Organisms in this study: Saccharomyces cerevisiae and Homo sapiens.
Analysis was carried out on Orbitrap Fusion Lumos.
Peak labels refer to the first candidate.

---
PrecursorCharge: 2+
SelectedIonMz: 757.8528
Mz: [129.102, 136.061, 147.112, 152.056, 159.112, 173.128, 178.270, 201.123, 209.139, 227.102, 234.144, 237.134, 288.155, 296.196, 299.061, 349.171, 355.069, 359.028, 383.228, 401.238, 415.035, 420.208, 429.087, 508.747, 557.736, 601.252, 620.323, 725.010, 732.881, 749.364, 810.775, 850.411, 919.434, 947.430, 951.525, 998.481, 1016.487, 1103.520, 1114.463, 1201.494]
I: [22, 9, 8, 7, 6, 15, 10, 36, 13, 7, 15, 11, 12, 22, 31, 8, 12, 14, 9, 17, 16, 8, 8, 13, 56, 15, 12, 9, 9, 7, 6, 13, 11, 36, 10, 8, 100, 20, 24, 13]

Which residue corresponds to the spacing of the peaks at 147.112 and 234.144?
They sit 87.032 apart, and that matches serine (S) (residue mass 87.032).

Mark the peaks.
ion	m/z
y1-H2O+	129.102
y1+	147.112
a2+	173.128
b2+	201.123
y2+	234.144
SLS internal	288.155
b3-H2O+	296.196
y3+	349.171
b4-H2O+	383.228
b4+	401.238
y4+	420.208
y10-H3PO4++	508.747
y10++	557.736
y11++	601.252
y6+	620.323
y7+	749.364
y8+	850.411
y9-H3PO4+	919.434
y10-H3PO4+	1016.487
y11-H3PO4+	1103.520
y10+	1114.463
y11+	1201.494

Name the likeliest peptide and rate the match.
  ISLSPS[Phospho]TESLADSK - very strong, 98%

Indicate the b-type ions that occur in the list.
b2 and b4.

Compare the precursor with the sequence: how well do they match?
Theoretical m/z = 757.8529, thus error = -0.2 ppm.